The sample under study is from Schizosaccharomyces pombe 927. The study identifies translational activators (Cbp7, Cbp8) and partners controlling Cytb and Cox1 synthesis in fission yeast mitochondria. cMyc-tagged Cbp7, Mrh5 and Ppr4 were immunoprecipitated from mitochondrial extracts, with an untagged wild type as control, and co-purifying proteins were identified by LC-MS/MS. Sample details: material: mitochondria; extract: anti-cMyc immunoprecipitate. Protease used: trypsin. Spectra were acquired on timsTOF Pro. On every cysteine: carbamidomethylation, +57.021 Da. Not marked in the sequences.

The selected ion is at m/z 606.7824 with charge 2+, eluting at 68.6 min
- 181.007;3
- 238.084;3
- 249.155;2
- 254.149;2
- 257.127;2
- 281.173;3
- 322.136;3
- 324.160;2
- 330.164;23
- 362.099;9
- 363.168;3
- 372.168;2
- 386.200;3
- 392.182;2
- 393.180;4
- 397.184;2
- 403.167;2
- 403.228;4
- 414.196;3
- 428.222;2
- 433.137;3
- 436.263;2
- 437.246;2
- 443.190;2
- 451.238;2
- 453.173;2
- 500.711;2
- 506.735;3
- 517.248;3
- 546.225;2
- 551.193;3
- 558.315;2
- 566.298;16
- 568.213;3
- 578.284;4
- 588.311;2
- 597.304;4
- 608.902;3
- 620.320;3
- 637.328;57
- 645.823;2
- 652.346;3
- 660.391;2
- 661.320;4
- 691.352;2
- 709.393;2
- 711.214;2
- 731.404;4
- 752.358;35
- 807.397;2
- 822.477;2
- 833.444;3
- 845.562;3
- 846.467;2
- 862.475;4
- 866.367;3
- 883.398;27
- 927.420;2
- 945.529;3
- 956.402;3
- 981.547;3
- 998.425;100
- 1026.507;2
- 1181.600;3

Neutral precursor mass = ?
1211.550 Da [(m/z − 1.00728) × 2].

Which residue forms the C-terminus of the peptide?
R = arginine.

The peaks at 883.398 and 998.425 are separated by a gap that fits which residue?
Delta = 115.027; match: aspartate (D) (residue mass 115.027).

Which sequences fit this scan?
TLDMDAYLDR 0.99

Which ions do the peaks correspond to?
y3 +LDR = 403.228 | y4 +Y = 566.298 | y5 +A = 637.328 | y6 +D = 752.358 | y7 +M = 883.398 | y8 +D = 998.425 | b3 +TLD = 330.164 | y3-NH3 = 386.200 | y7-NH3 = 866.367 | b4-H2O = 443.190 | internal DMD = 362.099 | internal YLD = 392.182 | internal DMDA = 433.137